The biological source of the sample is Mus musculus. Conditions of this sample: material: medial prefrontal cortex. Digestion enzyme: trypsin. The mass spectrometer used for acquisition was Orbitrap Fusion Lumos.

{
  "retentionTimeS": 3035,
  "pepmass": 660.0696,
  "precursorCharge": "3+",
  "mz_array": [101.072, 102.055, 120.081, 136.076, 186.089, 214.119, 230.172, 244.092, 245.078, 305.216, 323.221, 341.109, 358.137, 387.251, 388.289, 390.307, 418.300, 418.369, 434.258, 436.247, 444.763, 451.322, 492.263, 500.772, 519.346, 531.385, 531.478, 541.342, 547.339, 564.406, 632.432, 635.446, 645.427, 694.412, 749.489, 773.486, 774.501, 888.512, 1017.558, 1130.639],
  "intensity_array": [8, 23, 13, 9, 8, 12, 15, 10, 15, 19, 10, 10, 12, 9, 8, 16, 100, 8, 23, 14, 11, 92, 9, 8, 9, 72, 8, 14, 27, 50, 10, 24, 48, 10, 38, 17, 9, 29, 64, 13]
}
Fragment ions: 101.072 immonium Q, 102.055 immonium E, 186.089 internal NA, 214.119 internal VN, 244.092 internal QD, 245.078 internal DE, 305.216 whole tag, 358.137 internal NQD, 390.307 a1, 418.300 b1, 451.322 y1, 531.385 b2, 564.406 y2, 635.446 y3, 645.427 b3, 749.489 y4, 773.486 b4, 888.512 b5, 1017.558 b6, 1130.639 b7
ID: [TMTpro]-ILNQDELVNALK[TMTpro]
ID confidence: 0.99
Modifications: a TMTpro tag on the N-terminus and a TMTpro tag on K12; Elemental formula: C76[13C]14H154N18[15N]4O26; Error: +5.8 ppm; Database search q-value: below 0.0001; Taxon: Mus musculus; Residues whose order the peaks leave open: none